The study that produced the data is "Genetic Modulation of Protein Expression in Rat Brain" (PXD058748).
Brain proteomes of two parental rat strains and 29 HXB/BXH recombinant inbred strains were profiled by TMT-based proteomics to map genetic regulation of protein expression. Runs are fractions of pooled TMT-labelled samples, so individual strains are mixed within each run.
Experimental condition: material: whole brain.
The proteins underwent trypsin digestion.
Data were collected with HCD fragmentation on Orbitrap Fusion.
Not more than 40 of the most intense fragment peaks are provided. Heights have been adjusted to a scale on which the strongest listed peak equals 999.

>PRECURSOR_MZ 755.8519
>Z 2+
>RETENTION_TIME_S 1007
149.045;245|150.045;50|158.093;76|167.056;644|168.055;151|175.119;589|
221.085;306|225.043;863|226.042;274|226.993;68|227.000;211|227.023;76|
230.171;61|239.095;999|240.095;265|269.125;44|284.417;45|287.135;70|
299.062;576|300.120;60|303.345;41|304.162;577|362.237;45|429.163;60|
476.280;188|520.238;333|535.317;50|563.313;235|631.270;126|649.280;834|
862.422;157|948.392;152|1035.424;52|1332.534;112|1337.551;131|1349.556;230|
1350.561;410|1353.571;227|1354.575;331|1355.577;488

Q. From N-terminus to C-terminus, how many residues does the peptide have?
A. The peptide has 11 residues.

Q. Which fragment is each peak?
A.
175.119 y1 +R
304.162 y2 +E
520.238 y4 +SE
649.280 y5 +E
948.392 y8 +PSD
1035.424 y9 +S
362.237 b1 +[TMTpro]-G
476.280 b2 +N
563.313 b3 +S
862.422 b6 +PSD
158.093 y1-NH3
287.135 y2-NH3
631.270 y5-H2O
535.317 a3
300.120 int(PSD)
429.163 int(PSDE)

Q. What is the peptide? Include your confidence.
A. [TMTpro]-GNSPSDESEER, probability 99%

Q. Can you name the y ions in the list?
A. y1, y2, y4, y5, y8 and y9.

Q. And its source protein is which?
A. RCG46046 (Astn1, A6ID38), residues 899 to 909.